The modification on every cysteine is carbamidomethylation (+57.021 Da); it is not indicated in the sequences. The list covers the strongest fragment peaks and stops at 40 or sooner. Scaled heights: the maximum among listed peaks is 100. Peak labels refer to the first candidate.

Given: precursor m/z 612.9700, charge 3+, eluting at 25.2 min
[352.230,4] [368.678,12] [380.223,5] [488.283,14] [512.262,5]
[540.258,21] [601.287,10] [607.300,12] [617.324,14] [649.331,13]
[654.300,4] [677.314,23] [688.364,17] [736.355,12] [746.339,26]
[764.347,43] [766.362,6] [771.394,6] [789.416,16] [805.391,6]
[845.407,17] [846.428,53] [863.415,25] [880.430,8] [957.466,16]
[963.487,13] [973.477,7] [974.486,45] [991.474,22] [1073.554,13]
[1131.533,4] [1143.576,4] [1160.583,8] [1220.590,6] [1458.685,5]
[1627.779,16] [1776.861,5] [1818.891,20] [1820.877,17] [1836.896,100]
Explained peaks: none made
Likeliest peptide: no reliable match

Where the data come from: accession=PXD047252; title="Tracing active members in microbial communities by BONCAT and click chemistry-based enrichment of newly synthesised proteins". Species listed for the study: Saccharomyces cerevisiae and Escherichia coli str. K-12 substr. W3110. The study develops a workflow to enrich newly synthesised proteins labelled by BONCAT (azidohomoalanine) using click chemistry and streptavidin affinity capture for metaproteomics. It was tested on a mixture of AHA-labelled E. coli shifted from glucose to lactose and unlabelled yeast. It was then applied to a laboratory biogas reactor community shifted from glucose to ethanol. Recorded for this sample: extract: newly synthesised protein eluate (amino acid-blocked streptavidin beads). The proteins had been digested by trypsin. Spectra from Bruker Daltonics timsTOF series.